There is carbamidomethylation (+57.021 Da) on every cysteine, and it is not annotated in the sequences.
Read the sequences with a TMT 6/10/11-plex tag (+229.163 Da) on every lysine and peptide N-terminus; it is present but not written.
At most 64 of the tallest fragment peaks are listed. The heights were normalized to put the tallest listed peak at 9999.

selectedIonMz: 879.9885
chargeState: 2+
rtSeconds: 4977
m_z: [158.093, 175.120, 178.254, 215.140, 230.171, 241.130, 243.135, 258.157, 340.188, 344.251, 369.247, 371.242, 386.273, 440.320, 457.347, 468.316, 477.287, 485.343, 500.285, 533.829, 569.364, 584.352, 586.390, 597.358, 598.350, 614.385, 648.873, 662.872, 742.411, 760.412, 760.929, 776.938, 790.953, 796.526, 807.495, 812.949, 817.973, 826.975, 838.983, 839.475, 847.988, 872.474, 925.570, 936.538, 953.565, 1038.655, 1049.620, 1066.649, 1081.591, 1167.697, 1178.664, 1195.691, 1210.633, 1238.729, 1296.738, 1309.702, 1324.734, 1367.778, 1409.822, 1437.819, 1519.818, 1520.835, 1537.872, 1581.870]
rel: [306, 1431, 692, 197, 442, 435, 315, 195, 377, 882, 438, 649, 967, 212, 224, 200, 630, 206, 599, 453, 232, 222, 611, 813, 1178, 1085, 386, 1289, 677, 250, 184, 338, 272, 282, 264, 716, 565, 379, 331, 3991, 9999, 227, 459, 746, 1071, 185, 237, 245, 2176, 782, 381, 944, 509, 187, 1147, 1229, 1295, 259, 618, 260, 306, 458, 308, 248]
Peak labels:
- y1 +R, 175.120
- b1 +R, 386.273
- b2 +V, 485.343
- b3 +E, 614.385
- b6 +PLE, 953.565
- b6²⁺, 477.287
- b7 +L, 1066.649
- b7²⁺, 533.829
- b8 +E, 1195.691
- b8²⁺, 598.350
- b9 +E, 1324.734
- b9²⁺, 662.872
- b10 +L, 1437.819
- y1-NH3, 158.093
- y2-CH4SO, 258.157
- y3-CH4SO, 371.242
- y4-CH4SO, 500.285
- y6-CH4SO, 742.411
- y9-CH4SO, 1081.591
- y10-CH4SO, 1210.633
- y11-CH4SO, 1309.702
- b2-NH3, 468.316
- b3-NH3, 597.358
- b5-NH3, 807.495
- b6-NH3, 936.538
- b7-NH3, 1049.620
- b8-NH3, 1178.664
- a2, 457.347
- a3, 586.390
- a6, 925.570
- a7, 1038.655
- a8, 1167.697
- a9, 1296.738
- a10, 1409.822
- precursor-CH4SO²⁺, 847.988
- int EPL, 340.188
- intact tag, 230.171
Candidate peptides:
1. RVEPLELEELM[Oxidation]R	99%
Mods: oxidation on M11
Precursor mass error: +4.3 ppm
Cleavages seen: 9 of 11
From protein: phosphoribosylaminoimidazolesuccinocarboxamide synthase (Dhaf_0799, B8FWX6)
Position in protein: 215-226
Species: Desulfitobacterium hafniense
Precursor neutral mass: 1757.962 Da

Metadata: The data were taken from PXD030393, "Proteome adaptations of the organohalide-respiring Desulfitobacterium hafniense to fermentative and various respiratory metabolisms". The sample was sourced from Desulfitobacterium hafniense DCB-2. Enzyme: trypsin. Precursors were fragmented using HCD; instrument: Orbitrap Fusion Lumos.